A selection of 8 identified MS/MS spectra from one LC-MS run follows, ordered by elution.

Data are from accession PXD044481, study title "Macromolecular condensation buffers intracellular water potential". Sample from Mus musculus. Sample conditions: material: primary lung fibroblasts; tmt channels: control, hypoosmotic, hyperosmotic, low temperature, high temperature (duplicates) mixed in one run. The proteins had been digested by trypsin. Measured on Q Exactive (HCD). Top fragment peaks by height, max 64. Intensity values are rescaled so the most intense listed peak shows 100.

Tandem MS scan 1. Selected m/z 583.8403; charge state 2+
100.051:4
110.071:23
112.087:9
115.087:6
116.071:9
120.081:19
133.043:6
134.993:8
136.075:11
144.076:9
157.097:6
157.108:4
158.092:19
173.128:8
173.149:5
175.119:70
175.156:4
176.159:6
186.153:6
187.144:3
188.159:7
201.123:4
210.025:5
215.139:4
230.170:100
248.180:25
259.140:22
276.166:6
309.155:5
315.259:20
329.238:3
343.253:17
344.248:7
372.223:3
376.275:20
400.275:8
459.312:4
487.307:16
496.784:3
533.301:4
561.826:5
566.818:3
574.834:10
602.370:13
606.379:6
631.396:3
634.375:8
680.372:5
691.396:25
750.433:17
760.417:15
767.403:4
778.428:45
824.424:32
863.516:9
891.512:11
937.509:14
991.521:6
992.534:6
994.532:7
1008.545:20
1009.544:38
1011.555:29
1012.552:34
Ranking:
1. [+229.1629]-LGSFGSITR, 0.99
Marked peaks:
m/z 175.119: y1 +R
m/z 276.166: y2 +T
m/z 533.301: y5 +GSI
m/z 680.372: y6 +F
m/z 767.403: y7 +S
m/z 824.424: y8 +G
m/z 343.253: b1 +[+229.1629]-L
m/z 400.275: b2 +G
m/z 487.307: b3 +S
m/z 634.375: b4 +F
m/z 691.396: b5 +G
m/z 778.428: b6 +S
m/z 891.512: b7 +I
m/z 157.108: y1-18
m/z 158.092: y1-17
m/z 259.140: y2-17
m/z 372.223: y3-17
m/z 760.417: b6-18
m/z 315.259: a1
m/z 459.312: a3
m/z 606.379: a4
m/z 750.433: a6
m/z 863.516: a7
m/z 574.834: parent-18^2
m/z 173.128: internal SI-28
m/z 187.144: internal IT-28
m/z 201.123: internal SI
m/z 215.139: internal IT
m/z 112.087: imm. R-17
m/z 120.081: imm. F
m/z 230.170: tag ion

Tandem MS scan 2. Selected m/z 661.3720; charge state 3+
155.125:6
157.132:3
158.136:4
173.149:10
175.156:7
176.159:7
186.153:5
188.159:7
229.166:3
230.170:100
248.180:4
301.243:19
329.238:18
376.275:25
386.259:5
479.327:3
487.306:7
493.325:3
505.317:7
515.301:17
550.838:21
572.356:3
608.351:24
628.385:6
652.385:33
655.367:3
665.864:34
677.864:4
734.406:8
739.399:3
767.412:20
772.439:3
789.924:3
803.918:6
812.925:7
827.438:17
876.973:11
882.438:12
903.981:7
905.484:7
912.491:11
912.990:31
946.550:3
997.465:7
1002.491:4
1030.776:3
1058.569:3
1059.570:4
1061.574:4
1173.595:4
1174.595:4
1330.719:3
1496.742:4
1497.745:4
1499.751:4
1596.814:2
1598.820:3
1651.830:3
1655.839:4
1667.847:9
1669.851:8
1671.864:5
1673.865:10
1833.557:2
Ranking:
1. [+229.1629]-VGELK[+229.1629]DDDFEK[+229.1629], 0.99
Marked peaks:
m/z 376.275: y1 +K[+229.1629]
m/z 505.317: y2 +E
m/z 652.385: y3 +F
m/z 767.412: y4 +D
m/z 882.438: y5 +D
m/z 997.465: y6 +D
m/z 677.864: y7^2 +K[+229.1629]
m/z 734.406: y8^2 +L
m/z 827.438: y10^2 +GE
m/z 329.238: b1 +[+229.1629]-V
m/z 386.259: b2 +G
m/z 515.301: b3 +E
m/z 628.385: b4 +L
m/z 493.325: b5^2 +K[+229.1629]
m/z 550.838: b6^2 +D
m/z 608.351: b7^2 +D
m/z 1330.719: b8 +D
m/z 665.864: b8^2
m/z 739.399: b9^2 +F
m/z 803.918: b10^2 +E
m/z 789.924: y9-18^2
m/z 301.243: a1
m/z 487.306: a3
m/z 655.367: parent-18^3
m/z 230.170: tag ion

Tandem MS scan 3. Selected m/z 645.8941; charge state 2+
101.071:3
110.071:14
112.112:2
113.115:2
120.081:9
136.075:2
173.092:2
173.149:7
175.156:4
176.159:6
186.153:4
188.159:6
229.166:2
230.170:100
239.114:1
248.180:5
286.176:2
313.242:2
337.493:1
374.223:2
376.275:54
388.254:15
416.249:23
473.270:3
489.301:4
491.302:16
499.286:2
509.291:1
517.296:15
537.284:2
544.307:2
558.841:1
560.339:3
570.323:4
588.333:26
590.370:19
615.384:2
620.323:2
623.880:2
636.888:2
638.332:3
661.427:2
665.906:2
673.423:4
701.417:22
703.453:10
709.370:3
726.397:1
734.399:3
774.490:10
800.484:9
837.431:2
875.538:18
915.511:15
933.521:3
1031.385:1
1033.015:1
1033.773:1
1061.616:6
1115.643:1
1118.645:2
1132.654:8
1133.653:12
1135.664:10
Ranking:
1. [+229.1629]-WTAIVDK[+229.1629], 0.99
Marked peaks:
m/z 376.275: y1 +K[+229.1629]
m/z 491.302: y2 +D
m/z 590.370: y3 +V
m/z 703.453: y4 +I
m/z 774.490: y5 +A
m/z 875.538: y6 +T
m/z 416.249: b1 +[+229.1629]-W
m/z 517.296: b2 +T
m/z 588.333: b3 +A
m/z 701.417: b4 +I
m/z 800.484: b5 +V
m/z 915.511: b6 +D
m/z 499.286: b2-18
m/z 570.323: b3-18
m/z 388.254: a1
m/z 489.301: a2
m/z 560.339: a3
m/z 673.423: a4
m/z 636.888: parent-18^2
m/z 173.092: internal TA
m/z 286.176: internal TAI
m/z 230.170: tag ion

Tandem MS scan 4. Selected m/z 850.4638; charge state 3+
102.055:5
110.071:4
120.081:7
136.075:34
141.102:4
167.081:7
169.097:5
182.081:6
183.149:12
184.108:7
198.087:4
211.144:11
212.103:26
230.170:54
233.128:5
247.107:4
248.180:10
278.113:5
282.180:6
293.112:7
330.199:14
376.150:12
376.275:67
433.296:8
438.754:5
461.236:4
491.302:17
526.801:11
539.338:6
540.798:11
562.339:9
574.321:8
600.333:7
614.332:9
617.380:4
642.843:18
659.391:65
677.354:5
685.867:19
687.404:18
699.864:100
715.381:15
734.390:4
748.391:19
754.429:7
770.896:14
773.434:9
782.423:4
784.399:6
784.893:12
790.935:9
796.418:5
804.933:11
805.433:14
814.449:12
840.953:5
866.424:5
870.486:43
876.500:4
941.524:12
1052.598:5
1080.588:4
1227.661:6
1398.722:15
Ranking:
1. [+229.1629]-C[+57.0215]K[+229.1629]EGFFGNPLAPNPADK[+229.1629], 0.99
Marked peaks:
m/z 376.275: y1 +K[+229.1629]
m/z 491.302: y2 +D
m/z 562.339: y3 +A
m/z 659.391: y4 +P
m/z 330.199: y4^2
m/z 773.434: y5 +N
m/z 870.486: y6 +P
m/z 941.524: y7 +A
m/z 876.500: b3 +[+229.1629]-C[+57.0215]K[+229.1629]E
m/z 438.754: b3^2
m/z 1080.588: b5 +GF
m/z 540.798: b5^2
m/z 1227.661: b6 +F
m/z 614.332: b6^2
m/z 642.843: b7^2 +G
m/z 1398.722: b8 +N
m/z 699.864: b8^2
m/z 748.391: b9^2 +P
m/z 804.933: b10^2 +L
m/z 796.418: b10-17^2
m/z 1052.598: a5
m/z 141.102: internal AP-28
m/z 169.097: internal AP
m/z 183.149: internal PL-28
m/z 184.108: internal NP-28
m/z 211.144: internal PL
m/z 212.103: internal NP
m/z 282.180: internal PLA
m/z 102.055: imm. E
m/z 120.081: imm. F
m/z 230.170: tag ion
m/z 805.433: b10^2+i

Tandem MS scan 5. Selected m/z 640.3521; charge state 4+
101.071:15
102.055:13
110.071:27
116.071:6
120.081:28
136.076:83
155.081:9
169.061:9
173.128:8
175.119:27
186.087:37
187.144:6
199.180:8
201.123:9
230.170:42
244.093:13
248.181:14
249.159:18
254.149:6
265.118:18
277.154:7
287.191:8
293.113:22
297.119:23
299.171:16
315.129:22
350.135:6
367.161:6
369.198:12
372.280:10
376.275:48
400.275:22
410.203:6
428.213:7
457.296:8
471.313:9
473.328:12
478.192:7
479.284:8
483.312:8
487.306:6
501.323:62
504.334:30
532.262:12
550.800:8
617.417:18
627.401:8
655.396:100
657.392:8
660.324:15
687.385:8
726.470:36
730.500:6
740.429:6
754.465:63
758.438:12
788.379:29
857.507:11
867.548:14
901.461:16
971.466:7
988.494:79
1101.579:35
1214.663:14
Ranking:
1. [+229.1629]-GLTPGVIYEGQLISIQQYGHR, 0.99
Marked peaks:
m/z 175.119: y1 +R
m/z 369.198: y3 +GH
m/z 532.262: y4 +Y
m/z 660.324: y5 +Q
m/z 788.379: y6 +Q
m/z 901.461: y7 +I
m/z 988.494: y8 +S
m/z 1101.579: y9 +I
m/z 1214.663: y10 +L
m/z 287.191: b1 +[+229.1629]-G
m/z 400.275: b2 +L
m/z 501.323: b3 +T
m/z 655.396: b5 +PG
m/z 754.465: b6 +V
m/z 867.548: b7 +I
m/z 971.466: y8-17
m/z 483.312: b3-18
m/z 372.280: a2
m/z 473.328: a3
m/z 627.401: a5
m/z 726.470: a6
m/z 155.081: internal PG
m/z 173.128: internal IS-28
m/z 186.087: internal GQ
m/z 201.123: internal IS
m/z 249.159: internal IY-28
m/z 254.149: internal PGV
m/z 265.118: internal YE-28
m/z 277.154: internal IY
m/z 293.113: internal YE
m/z 297.119: internal EGQ-18
m/z 299.171: internal GQL
m/z 315.129: internal EGQ
m/z 350.135: internal YEG
m/z 428.213: internal EGQL
m/z 478.192: internal YEGQ
m/z 101.071: imm. Q
m/z 102.055: imm. E
m/z 110.071: imm. H
m/z 136.076: imm. Y
m/z 230.170: tag ion

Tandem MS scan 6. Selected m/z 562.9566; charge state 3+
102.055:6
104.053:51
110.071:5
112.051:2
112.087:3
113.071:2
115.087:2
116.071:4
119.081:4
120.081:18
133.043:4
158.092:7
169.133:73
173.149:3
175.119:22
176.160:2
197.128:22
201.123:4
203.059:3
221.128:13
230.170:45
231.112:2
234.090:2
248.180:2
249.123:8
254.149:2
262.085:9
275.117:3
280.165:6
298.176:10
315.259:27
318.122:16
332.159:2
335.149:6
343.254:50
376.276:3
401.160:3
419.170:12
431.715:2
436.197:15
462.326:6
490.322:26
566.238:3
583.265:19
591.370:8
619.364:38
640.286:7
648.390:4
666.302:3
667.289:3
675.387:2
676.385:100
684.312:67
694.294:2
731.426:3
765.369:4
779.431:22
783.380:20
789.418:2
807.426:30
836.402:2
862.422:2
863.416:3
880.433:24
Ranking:
1. [+229.1629]-IFEGMPVTFTC[+57.0215]R, 0.99
Marked peaks:
m/z 175.119: y1 +R
m/z 335.149: y2 +C[+57.0215]
m/z 436.197: y3 +T
m/z 583.265: y4 +F
m/z 684.312: y5 +T
m/z 783.380: y6 +V
m/z 880.433: y7 +P
m/z 343.254: b1 +[+229.1629]-I
m/z 490.322: b2 +F
m/z 619.364: b3 +E
m/z 676.385: b4 +G
m/z 807.426: b5 +M
m/z 158.092: y1-17
m/z 318.122: y2-17
m/z 419.170: y3-17
m/z 566.238: y4-17
m/z 666.302: y5-18
m/z 667.289: y5-17
m/z 765.369: y6-18
m/z 862.422: y7-18
m/z 431.715: y7-18^2
m/z 789.418: b5-18
m/z 315.259: a1
m/z 462.326: a2
m/z 591.370: a3
m/z 648.390: a4
m/z 779.431: a5
m/z 169.133: internal PV-28
m/z 197.128: internal PV
m/z 201.123: internal VT
m/z 221.128: internal TF-28
m/z 231.112: internal TF-18
m/z 234.090: internal TC[+57.0215]-28
m/z 249.123: internal TF
m/z 262.085: internal TC[+57.0215]
m/z 280.165: internal PVT-18
m/z 298.176: internal PVT
m/z 102.055: imm. E
m/z 104.053: imm. M
m/z 112.087: imm. R-17
m/z 120.081: imm. F
m/z 133.043: imm. C(cam)
m/z 230.170: tag ion

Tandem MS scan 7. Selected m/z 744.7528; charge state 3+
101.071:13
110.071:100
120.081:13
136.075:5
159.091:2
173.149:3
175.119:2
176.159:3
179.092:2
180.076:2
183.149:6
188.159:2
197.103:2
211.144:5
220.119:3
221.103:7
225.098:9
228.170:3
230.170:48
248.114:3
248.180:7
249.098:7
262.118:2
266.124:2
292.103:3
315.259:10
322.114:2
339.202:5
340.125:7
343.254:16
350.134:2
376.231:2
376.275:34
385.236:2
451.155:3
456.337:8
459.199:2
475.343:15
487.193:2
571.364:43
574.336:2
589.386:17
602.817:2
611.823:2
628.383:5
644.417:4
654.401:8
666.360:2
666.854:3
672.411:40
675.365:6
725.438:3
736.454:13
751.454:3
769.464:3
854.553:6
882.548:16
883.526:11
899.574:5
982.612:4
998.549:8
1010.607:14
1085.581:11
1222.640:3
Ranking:
1. [+229.1629]-ILDTPLQHSDFFNVK[+229.1629], 0.99
Marked peaks:
m/z 376.275: y1 +K[+229.1629]
m/z 475.343: y2 +V
m/z 589.386: y3 +N
m/z 736.454: y4 +F
m/z 883.526: y5 +F
m/z 998.549: y6 +D
m/z 1085.581: y7 +S
m/z 1222.640: y8 +H
m/z 611.823: y8^2
m/z 343.254: b1 +[+229.1629]-I
m/z 456.337: b2 +L
m/z 571.364: b3 +D
m/z 672.411: b4 +T
m/z 769.464: b5 +P
m/z 882.548: b6 +L
m/z 1010.607: b7 +Q
m/z 574.336: b8^2 +H
m/z 675.365: b10^2 +SD
m/z 602.817: y8-18^2
m/z 654.401: b4-18
m/z 751.454: b5-18
m/z 666.360: b10-18^2
m/z 666.854: b10-17^2
m/z 315.259: a1
m/z 644.417: a4
m/z 854.553: a6
m/z 982.612: a7
m/z 183.149: internal PL-28
m/z 197.103: internal HS-28
m/z 211.144: internal PL
m/z 225.098: internal HS
m/z 262.118: internal FN
m/z 266.124: internal QH
m/z 322.114: internal HSD-18
m/z 339.202: internal PLQ
m/z 340.125: internal HSD
m/z 350.134: internal SDF
m/z 487.193: internal HSDF
m/z 101.071: imm. Q
m/z 110.071: imm. H
m/z 120.081: imm. F
m/z 230.170: tag ion

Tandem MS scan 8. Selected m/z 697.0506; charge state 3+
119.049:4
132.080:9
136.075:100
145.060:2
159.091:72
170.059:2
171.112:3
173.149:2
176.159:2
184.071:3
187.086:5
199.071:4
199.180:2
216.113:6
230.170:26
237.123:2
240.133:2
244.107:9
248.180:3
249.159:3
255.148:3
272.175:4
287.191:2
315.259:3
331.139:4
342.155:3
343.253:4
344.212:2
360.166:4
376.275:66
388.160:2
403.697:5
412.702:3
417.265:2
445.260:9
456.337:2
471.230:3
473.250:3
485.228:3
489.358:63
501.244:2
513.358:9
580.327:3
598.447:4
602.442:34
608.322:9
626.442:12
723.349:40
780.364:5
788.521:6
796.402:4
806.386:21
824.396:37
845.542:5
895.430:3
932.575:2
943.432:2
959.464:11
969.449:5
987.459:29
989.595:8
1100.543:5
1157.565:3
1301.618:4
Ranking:
1. [+229.1629]-GGTYDTYIGSGWLIK[+229.1629], 0.99
Marked peaks:
m/z 376.275: y1 +K[+229.1629]
m/z 489.358: y2 +I
m/z 602.442: y3 +L
m/z 788.521: y4 +W
m/z 845.542: y5 +G
m/z 932.575: y6 +S
m/z 989.595: y7 +G
m/z 287.191: b1 +[+229.1629]-G
m/z 344.212: b2 +G
m/z 445.260: b3 +T
m/z 608.322: b4 +Y
m/z 723.349: b5 +D
m/z 824.396: b6 +T
m/z 987.459: b7 +Y
m/z 1100.543: b8 +I
m/z 1157.565: b9 +G
m/z 1301.618: b11 +SG
m/z 806.386: b6-18
m/z 969.449: b7-18
m/z 417.265: a3
m/z 580.327: a4
m/z 796.402: a6
m/z 959.464: a7
m/z 145.060: internal GS
m/z 171.112: internal IG
m/z 216.113: internal GW-28
m/z 244.107: internal GW
m/z 331.139: internal SGW
m/z 388.160: internal GSGW
m/z 136.075: imm. Y
m/z 159.091: imm. W
m/z 230.170: tag ion